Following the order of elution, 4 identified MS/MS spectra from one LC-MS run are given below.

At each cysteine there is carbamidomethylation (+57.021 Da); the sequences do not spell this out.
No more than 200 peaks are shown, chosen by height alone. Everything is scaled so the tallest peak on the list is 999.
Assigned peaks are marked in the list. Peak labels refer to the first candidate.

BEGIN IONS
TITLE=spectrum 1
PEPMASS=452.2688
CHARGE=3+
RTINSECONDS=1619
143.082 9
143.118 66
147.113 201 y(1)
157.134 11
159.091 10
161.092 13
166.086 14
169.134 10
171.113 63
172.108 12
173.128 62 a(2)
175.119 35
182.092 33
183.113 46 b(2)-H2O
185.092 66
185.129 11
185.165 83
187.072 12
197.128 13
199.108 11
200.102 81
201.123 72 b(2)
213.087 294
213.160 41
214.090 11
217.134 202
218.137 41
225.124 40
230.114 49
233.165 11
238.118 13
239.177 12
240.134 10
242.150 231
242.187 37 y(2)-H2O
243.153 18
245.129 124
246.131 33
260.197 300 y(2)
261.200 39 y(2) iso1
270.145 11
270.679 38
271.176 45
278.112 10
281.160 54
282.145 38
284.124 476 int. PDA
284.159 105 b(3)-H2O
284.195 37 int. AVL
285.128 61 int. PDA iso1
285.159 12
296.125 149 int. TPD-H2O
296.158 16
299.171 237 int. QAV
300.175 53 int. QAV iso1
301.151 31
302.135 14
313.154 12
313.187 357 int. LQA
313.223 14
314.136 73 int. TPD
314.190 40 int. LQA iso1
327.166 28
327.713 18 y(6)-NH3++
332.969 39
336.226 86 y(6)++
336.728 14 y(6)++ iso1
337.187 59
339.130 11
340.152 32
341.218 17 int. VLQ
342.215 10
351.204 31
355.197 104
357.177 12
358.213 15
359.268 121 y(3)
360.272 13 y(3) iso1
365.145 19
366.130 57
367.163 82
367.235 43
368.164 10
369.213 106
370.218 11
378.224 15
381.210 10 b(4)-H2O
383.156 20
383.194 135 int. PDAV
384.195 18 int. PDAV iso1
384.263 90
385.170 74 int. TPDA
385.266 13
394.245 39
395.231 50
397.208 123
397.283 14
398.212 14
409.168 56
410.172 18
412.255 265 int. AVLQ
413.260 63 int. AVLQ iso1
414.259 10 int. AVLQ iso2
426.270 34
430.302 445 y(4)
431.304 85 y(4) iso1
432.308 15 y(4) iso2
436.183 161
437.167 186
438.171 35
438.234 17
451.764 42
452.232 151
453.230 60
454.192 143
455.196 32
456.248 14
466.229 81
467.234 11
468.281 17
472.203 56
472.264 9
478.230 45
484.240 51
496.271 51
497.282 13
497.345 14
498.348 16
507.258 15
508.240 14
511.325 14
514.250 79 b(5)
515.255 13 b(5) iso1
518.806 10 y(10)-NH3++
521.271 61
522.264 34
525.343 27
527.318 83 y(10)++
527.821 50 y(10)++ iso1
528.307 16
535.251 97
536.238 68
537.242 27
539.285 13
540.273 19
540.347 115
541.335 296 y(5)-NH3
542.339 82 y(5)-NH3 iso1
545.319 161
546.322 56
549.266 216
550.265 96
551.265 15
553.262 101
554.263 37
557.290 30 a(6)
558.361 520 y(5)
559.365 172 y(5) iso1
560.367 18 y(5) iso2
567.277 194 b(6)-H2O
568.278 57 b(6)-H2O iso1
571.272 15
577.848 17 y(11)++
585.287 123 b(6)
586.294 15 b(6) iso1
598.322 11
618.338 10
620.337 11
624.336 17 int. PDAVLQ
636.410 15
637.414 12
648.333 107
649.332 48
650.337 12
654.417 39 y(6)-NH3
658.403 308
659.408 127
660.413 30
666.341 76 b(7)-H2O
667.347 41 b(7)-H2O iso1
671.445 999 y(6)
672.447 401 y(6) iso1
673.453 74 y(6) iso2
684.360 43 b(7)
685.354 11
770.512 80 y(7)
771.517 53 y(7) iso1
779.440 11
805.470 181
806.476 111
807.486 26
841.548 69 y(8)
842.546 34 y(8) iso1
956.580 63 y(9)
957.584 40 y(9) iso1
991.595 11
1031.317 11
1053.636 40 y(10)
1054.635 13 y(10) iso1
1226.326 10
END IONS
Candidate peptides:
1. ISTPDAVLQAVIK (prob. 99%)
Backbone bonds with an ion: 11 of 12

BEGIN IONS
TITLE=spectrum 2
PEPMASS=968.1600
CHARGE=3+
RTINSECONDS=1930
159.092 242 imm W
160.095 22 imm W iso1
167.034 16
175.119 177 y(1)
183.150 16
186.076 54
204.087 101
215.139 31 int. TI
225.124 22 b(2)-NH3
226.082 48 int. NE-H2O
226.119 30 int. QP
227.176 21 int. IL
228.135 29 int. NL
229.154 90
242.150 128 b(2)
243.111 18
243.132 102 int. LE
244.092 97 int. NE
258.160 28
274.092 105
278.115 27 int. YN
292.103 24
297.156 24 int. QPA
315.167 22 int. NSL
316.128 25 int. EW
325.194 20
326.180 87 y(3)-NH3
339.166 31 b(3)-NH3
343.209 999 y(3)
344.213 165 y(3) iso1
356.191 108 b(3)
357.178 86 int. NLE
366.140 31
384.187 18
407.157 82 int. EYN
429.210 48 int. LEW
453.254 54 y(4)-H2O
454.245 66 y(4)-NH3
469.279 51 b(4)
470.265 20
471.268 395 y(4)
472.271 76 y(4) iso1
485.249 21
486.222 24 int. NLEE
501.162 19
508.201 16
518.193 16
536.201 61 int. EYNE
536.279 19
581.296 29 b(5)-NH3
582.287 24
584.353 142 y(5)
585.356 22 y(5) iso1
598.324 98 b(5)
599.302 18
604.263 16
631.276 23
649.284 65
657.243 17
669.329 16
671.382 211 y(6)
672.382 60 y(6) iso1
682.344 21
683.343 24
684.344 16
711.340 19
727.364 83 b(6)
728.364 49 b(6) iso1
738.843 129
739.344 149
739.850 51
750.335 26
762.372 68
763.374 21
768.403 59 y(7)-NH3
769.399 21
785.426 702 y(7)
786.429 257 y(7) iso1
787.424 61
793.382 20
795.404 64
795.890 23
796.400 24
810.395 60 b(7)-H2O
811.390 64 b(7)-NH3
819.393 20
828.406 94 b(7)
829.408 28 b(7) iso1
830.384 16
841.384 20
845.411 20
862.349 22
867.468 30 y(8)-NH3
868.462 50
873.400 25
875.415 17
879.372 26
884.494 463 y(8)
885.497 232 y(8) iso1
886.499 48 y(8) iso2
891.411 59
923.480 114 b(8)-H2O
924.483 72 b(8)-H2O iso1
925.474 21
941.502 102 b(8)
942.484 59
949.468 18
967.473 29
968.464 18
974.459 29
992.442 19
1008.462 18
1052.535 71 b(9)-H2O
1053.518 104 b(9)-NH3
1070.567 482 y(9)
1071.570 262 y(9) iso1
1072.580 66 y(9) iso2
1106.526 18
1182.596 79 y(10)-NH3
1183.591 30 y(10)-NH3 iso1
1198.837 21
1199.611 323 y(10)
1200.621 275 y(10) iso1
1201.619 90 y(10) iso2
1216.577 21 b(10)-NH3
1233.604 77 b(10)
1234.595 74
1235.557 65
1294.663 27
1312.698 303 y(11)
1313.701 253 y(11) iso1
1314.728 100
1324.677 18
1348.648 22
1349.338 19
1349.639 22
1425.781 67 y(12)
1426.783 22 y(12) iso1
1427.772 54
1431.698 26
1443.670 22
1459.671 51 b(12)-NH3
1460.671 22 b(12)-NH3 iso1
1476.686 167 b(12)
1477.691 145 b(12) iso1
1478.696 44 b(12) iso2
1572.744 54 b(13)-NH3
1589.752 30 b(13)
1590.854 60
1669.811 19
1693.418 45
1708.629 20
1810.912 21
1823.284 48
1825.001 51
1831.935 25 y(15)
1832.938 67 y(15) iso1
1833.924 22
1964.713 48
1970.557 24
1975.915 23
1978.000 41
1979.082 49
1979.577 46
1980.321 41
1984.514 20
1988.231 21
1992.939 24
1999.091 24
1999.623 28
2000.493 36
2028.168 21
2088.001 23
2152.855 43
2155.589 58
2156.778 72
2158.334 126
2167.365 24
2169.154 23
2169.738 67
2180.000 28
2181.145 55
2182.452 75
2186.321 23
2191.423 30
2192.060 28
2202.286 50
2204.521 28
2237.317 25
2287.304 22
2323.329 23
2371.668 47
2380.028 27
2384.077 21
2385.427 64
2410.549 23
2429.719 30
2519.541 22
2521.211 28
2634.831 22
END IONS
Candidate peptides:
1. LQNLEETIEYNEILEWVNSLQPAR as its M+1 isotope (prob. 90%)
Backbone bonds with an ion: 20 of 23

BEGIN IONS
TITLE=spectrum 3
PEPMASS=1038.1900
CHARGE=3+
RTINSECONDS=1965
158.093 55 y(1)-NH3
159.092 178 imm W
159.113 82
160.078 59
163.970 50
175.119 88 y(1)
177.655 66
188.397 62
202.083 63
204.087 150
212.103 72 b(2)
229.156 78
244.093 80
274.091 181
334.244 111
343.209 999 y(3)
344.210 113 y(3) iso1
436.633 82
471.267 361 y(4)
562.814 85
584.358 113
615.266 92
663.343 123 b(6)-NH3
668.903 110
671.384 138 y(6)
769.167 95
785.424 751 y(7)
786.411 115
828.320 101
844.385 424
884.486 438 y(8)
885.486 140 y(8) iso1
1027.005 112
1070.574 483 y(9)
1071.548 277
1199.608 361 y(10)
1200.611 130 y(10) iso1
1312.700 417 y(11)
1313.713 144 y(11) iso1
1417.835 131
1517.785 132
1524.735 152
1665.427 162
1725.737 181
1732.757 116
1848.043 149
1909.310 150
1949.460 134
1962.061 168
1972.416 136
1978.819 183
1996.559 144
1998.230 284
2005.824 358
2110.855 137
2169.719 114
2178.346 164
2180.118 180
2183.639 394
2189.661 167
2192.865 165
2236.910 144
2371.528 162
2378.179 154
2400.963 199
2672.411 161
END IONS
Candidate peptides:
1. PNLQNLEETIEYNEILEWVNSLQPAR (prob. 90%)
Backbone bonds with an ion: 10 of 25

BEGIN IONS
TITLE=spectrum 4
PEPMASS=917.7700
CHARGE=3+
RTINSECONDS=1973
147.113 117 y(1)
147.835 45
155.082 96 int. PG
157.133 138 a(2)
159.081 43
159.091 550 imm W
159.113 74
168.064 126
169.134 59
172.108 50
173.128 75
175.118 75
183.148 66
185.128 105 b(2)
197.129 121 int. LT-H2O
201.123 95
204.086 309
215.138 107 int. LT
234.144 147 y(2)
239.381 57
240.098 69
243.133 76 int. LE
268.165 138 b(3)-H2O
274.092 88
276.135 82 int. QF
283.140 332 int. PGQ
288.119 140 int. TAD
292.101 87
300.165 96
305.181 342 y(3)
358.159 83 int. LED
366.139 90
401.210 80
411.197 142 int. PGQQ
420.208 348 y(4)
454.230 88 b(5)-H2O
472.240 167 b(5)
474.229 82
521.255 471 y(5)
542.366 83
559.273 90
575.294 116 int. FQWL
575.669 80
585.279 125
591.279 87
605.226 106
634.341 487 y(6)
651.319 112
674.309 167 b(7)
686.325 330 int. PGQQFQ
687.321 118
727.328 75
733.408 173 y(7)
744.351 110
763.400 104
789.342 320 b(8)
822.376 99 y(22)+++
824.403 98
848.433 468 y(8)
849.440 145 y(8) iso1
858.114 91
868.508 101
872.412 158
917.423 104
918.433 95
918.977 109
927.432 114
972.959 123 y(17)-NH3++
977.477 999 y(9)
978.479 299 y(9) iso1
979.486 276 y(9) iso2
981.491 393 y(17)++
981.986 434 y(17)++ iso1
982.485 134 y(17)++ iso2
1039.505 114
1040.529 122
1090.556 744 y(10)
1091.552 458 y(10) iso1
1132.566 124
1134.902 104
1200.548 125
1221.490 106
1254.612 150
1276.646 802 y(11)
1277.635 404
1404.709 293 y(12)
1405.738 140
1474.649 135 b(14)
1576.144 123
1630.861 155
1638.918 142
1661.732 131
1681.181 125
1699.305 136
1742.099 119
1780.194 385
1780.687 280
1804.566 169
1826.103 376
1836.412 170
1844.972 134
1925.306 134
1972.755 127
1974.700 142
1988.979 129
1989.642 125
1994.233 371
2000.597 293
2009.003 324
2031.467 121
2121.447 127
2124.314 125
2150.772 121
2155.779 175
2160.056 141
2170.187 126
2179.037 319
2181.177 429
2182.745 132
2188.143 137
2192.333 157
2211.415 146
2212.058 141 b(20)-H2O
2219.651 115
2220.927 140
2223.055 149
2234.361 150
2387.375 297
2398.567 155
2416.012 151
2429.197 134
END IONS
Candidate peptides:
1. ALTADMADPGQQFQWLEDVLTDASK as its M+1 isotope (prob. 90%)
Backbone bonds with an ion: 17 of 24

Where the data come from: The specimen is from Homo sapiens. Recorded for this sample: strain: HEK293T; material: virus-like particles; genotype: GAG-RNF41 bait. The fragments were produced by HCD.